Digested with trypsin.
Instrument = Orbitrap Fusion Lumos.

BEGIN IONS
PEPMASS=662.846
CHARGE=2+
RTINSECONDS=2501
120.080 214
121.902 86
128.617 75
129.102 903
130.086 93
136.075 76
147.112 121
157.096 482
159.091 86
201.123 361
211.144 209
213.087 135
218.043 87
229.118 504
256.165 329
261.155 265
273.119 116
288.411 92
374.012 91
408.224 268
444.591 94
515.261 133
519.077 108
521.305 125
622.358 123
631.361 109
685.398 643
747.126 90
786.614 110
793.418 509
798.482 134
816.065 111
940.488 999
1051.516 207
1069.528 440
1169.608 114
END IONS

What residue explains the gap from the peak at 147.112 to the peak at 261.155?
Gap: 114.043 | Match: asparagine (N) | Residue mass: 114.043

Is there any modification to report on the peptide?
No.

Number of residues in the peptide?
Number of residues: 12.

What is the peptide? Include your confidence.
GVVEFGNTLFNK
Probability: 0.99

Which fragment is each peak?
120.08: immonium F, 129.10: a2, 130.09: y1-NH3, 147.11: y1, 157.10: b2, 201.12: internal-VE-CO, 229.12: internal-VE, 256.17: b3, 261.16: y2, 273.12: internal-GNT, 408.22: y3, 521.31: y4, 622.36: y5, 793.42: y7, 940.49: y8, 1051.52: y9-H2O, 1069.53: y9

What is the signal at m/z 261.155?
The ion observed at m/z 261.155 is y2. It represents the last 2 residues (NK), charge 1+.